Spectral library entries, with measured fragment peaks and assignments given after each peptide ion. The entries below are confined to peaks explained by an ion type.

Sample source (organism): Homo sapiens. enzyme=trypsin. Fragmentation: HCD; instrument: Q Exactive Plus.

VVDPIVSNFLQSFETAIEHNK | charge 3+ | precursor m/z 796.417
101.071 17 Imm-Q
102.056 11 Imm-E
110.072 12 Imm-H
120.081 66 Imm-F
129.102 17 y1-H2O
130.086 9 y1-NH3
147.113 15 y1
157.133 6 int AI-CO
171.149 100 a2
183.149 35 int PI-CO
185.092 10 int DP-CO
185.128 9 int AI
199.143 38 b2
202.082 13 int SN
211.144 32 int PI
213.087 16 int DP
215.139 9 int IE-CO
242.149 9 int LQ
243.134 10 int IE
261.157 13 y2
310.212 14 int PIV
314.170 18 b3
326.170 28 int DPI
349.151 24 int SNF
397.245 7 int PIVS
398.214 21 y3
425.239 12 int VDPI
462.232 9 y8-H2O++
509.245 7 y4-H2O
527.257 22 y4
640.340 25 y5
643.806 6 y11-NH3++
711.375 12 y6
812.424 24 y7
923.447 8 y8-H2O
932.463 16 y16++
1037.529 9 y18++
1088.531 14 y9
1157.550 8 y10-H2O
1175.564 33 y10
1286.593 13 y11-NH3
1416.716 11 y12
Confidence: very high, 99%

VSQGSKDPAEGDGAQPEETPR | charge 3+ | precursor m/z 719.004
101.071 23 Imm-Q
102.055 9 Imm-E
159.113 7 a2
169.097 5 b2-H2O
175.119 24 y1
187.108 6 b2
230.076 4 int GDG
244.094 6 int DGA
255.109 5 int SQG-H2O
272.172 8 y2
273.119 3 int SQG
297.157 4 b3-H2O
298.139 3 b3-NH3
364.682 18 y6++
373.219 9 y3
419.702 7 y7-H2O++
426.195 4 int AQPE
502.262 13 y4
614.774 4 b13++
631.301 12 y5
678.812 4 y13++
684.331 10 b7-H2O
685.315 5 b7-NH3
702.343 16 b7
728.356 100 y6
838.401 6 y7-H2O
839.385 8 y7-NH3
856.409 8 y7
984.461 8 y9
1156.510 9 y11
Confidence: very high, 99%

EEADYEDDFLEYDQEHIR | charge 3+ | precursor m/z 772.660
101.071 13 Imm-Q
102.055 32 a1
110.071 36 Imm-H
120.081 85 Imm-F
136.076 100 Imm-Y
159.077 7 int AD-CO
175.119 43 y1
187.071 14 int AD
215.138 7 int LE-CO
231.097 40 a2
233.163 9 int FL-CO
241.081 37 b2-H2O
243.133 11 int LE
251.102 32 int DY-CO
259.091 22 b2
261.159 7 int FL
263.103 9 int DF
265.118 12 int YE-CO
279.097 11 int DY
288.202 20 y2
293.112 15 int YE
312.119 18 b3-H2O
342.093 12 int EDD-H2O
360.101 18 int EDD
378.130 23 int DDF
408.138 9 int DYE
425.262 25 y3
427.145 34 b4-H2O
479.176 8 int EADY
523.165 8 int DYED
536.249 7 y8-H2O++
554.299 12 y4
601.799 11 y9++
665.333 7 y5-NH3
682.364 41 y5
790.347 8 y12++
797.387 43 y6
854.872 8 y13++
855.378 10 y13++ iso1
960.453 66 y7
1072.470 9 y8-NH3
1089.495 78 y8
1185.548 7 y9-NH3
1202.579 44 y9
1349.640 7 y10
Confidence: very high, 99%

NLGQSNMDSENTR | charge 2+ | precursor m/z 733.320
101.071 6 Imm-Q
102.055 4 Imm-E
158.092 3 y1-NH3
175.119 15 y1
186.087 12 int GQ
200.139 100 a2
202.082 4 int SN
211.107 11 b2-NH3
216.098 5 int QS
226.082 8 int EN-H2O
228.134 55 b2
244.092 12 int EN
268.129 6 b3-NH3
273.119 4 int GQS
276.166 6 y2
285.155 11 b3
299.171 3 int LGQ
390.208 14 y3
396.187 4 b4-NH3
500.249 4 b5
582.241 6 y10-H2O++
606.283 51 y5
721.311 36 y6
852.350 27 y7
949.368 4 y8-NH3
966.393 30 y8
1035.420 5 y9-H2O
1036.400 6 y9-NH3
1053.425 65 y9
1164.461 7 y10-NH3
1181.484 11 y10
1221.486 11 y11-NH3
1238.505 60 y11
Confidence: very high, 99%

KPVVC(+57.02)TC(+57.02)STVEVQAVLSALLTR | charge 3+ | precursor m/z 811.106
101.071 25 Imm-Q
102.055 16 Imm-E
175.119 69 y1
276.164 18 y2
389.249 18 y3
502.331 18 y4
567.299 20 b5-NH3
573.371 40 y5
631.292 23 b11++
660.403 100 y6
773.490 92 y7
780.379 24 b14++
872.558 77 y8
943.590 65 y9
1015.469 17 b9-H2O
1033.473 18 b9
1071.653 47 y10
1132.541 30 b10
1261.584 34 b11
1360.638 16 b12
Confidence: very high, 99%